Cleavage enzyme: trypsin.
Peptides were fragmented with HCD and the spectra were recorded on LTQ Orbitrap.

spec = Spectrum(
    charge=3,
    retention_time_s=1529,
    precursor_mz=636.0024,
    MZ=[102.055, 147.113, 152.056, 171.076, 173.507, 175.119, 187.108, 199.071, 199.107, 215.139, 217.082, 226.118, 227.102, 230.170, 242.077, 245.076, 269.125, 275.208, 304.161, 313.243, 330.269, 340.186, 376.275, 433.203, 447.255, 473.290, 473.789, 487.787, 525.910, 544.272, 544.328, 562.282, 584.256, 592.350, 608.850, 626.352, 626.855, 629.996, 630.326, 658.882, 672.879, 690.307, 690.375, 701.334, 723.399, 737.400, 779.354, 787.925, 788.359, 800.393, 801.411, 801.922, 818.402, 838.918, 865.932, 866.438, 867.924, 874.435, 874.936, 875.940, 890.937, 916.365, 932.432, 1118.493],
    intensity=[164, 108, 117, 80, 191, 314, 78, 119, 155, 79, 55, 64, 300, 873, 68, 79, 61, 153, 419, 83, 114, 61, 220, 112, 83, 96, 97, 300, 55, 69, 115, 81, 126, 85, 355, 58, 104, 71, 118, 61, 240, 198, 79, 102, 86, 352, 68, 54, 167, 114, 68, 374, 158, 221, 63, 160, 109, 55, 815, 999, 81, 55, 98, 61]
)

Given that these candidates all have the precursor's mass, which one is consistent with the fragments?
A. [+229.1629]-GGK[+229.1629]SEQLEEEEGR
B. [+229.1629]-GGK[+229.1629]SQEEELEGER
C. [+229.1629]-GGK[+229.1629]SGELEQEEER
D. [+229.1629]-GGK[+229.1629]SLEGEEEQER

C, sequence [+229.1629]-GGK[+229.1629]SGELEQEEER.

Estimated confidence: near certain, 99%
Ions assigned: y1 +R at 175.119, y2 +E at 304.161, y3 +E at 433.203, y5 +QE at 690.307, y7 +LE at 932.432, y9 +GE at 1118.493, b6++ at 487.787, b7++ +L at 544.328, b8++ +E at 608.850, b9++ +Q at 672.879, b10++ +E at 737.400, b11++ +E at 801.922, b12++ +E at 866.438, precursor-H2O+++ at 629.996, precursor-NH3+++ at 630.326, imm(E) at 102.055, cleaved tag at 230.170